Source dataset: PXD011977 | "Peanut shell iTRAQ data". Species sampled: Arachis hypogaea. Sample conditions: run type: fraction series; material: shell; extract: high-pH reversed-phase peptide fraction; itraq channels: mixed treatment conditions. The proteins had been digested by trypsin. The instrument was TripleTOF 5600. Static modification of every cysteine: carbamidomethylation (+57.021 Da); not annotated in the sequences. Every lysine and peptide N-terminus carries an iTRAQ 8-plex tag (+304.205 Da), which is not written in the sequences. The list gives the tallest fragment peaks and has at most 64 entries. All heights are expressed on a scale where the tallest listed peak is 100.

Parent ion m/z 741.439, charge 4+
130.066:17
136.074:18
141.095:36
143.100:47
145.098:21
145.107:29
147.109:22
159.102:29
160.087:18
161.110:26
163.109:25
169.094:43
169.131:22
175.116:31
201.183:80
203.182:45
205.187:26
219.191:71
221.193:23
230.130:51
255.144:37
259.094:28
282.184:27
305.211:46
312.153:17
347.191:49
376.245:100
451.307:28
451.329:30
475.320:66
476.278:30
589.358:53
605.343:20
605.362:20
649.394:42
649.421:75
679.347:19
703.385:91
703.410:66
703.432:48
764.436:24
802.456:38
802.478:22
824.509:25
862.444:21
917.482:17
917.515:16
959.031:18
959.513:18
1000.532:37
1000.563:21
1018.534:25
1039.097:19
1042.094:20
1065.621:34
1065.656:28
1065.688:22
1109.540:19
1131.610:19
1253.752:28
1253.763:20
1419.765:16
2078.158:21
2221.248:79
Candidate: AVNNVN(deam)TIIAPALIGKDPTK
Match confidence: firm
Also possible: none
Mods: deamidation on N6
Calculated mass: 2961.7631 Da
Share of listed intensity explained: 27%
Bonds covered: 12 of 19
Ion assignments:
130.066:17 <unassigned>
136.074:18 <unassigned>
141.095:36 <unassigned>
143.100:47 <unassigned>
145.098:21 <unassigned>
145.107:29 <unassigned>
147.109:22 <unassigned>
159.102:29 <unassigned>
160.087:18 <unassigned>
161.110:26 <unassigned>
163.109:25 <unassigned>
169.094:43 <unassigned>
169.131:22 <unassigned>
175.116:31 <unassigned>
201.183:80 <unassigned>
203.182:45 <unassigned>
205.187:26 <unassigned>
219.191:71 <unassigned>
221.193:23 <unassigned>
230.130:51 <unassigned>
255.144:37 <unassigned>
259.094:28 <unassigned>
282.184:27 <unassigned>
305.211:46 <cleaved tag>
312.153:17 <unassigned>
347.191:49 <unassigned>
376.245:100 <b1>
451.307:28 <unassigned>
451.329:30 <unassigned>
475.320:66 <b2>
476.278:30 <unassigned>
589.358:53 <b3>
605.343:20 <unassigned>
605.362:20 <unassigned>
649.394:42 <unassigned>
649.421:75 <y3>
679.347:19 <unassigned>
703.385:91 <unassigned>
703.410:66 <b4>
703.432:48 <unassigned>
764.436:24 <y4>
802.456:38 <unassigned>
802.478:22 <b5>
824.509:25 <y10(2+)>
862.444:21 <unassigned>
917.482:17 <unassigned>
917.515:16 <b6>
959.031:18 <unassigned>
959.513:18 <unassigned>
1000.532:37 <b7-18>
1000.563:21 <unassigned>
1018.534:25 <b7>
1039.097:19 <unassigned>
1042.094:20 <unassigned>
1065.621:34 <unassigned>
1065.656:28 <unassigned>
1065.688:22 <unassigned>
1109.540:19 <unassigned>
1131.610:19 <b8>
1253.752:28 <unassigned>
1253.763:20 <y6>
1419.765:16 <unassigned>
2078.158:21 <unassigned>
2221.248:79 <unassigned>